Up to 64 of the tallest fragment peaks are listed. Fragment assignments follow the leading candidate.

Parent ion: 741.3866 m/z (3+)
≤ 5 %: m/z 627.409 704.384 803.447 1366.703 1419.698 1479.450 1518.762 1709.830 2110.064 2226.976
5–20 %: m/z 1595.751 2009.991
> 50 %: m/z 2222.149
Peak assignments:
* 2222.149 = prec
* 2009.991 = y17
* 1595.751 = y14
* 704.384 = y6
* 1419.698 = b12
* 627.409 = b5
* 1518.762 = b13
* 803.447 = y7
Candidate peptides:
- IVSK(+86.04)IDDDKDGFVTVDELK | 0.35
- something else | 0.65
Neutral mass: 2221.138 Da

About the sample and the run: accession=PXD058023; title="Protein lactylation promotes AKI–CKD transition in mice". The sample material stems from Mus musculus. Recorded for this sample: material: kidney. Protease used: trypsin. Recorded on timsTOF Pro. The software merged each recognised isotope cluster into one peak at charge 1.